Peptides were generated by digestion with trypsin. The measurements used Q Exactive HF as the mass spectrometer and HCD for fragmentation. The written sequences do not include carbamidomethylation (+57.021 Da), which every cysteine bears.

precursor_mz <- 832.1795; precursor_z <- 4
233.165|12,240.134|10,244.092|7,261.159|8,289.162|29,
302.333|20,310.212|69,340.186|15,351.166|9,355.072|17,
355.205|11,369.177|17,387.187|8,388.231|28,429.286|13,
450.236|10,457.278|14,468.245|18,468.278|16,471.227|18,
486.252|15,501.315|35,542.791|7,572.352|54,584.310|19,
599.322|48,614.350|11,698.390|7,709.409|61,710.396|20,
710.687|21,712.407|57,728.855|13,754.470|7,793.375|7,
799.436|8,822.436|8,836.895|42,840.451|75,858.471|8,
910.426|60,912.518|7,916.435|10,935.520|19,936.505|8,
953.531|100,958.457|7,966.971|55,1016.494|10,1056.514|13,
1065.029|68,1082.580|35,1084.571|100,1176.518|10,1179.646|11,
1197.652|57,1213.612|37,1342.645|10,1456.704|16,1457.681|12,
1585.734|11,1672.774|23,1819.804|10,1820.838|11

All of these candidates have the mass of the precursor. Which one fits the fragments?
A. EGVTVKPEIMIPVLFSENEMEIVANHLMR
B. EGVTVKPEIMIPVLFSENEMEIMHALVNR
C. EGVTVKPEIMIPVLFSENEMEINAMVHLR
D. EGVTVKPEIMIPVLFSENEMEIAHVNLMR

EGVTVKPEIMIPVLFSENEMEIMHALVNR, labeled B. Matched fragment ions of the b and y series: 23 for A, 28 for B, 23 for C and 23 for D.

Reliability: 99%
Peak assignments: 233.165 internal-LF-28, 244.092 internal-EN, 261.159 internal-LF, 289.162 y2, 310.212 internal-IPV, 340.186 internal-PEI, 355.205 y6^2+, 369.177 b4-18, 387.187 b4, 388.231 y3, 457.278 internal-PVLF, 468.245 b5-18, 471.227 internal-PEIM, 486.252 b5, 501.315 y4, 542.791 b10^2+, 572.352 y5, 584.310 internal-PEIMI, 599.322 b11^2+, 614.350 b6, 709.409 y6, 728.855 y12^2+, 793.375 y13^2+, 822.436 b8-18, 836.895 y14^2+, 840.451 b8, 910.426 y15^2+, 936.505 b9-17, 953.531 b9, 958.457 y16-17^2+, 966.971 y16^2+, 1016.494 y17^2+, 1056.514 y18-17^2+, 1065.029 y18^2+, 1082.580 y9, 1084.571 b10, 1179.646 b11-18, 1197.652 b11, 1213.612 y10, 1342.645 y11, 1456.704 y12, 1585.734 y13, 1672.774 y14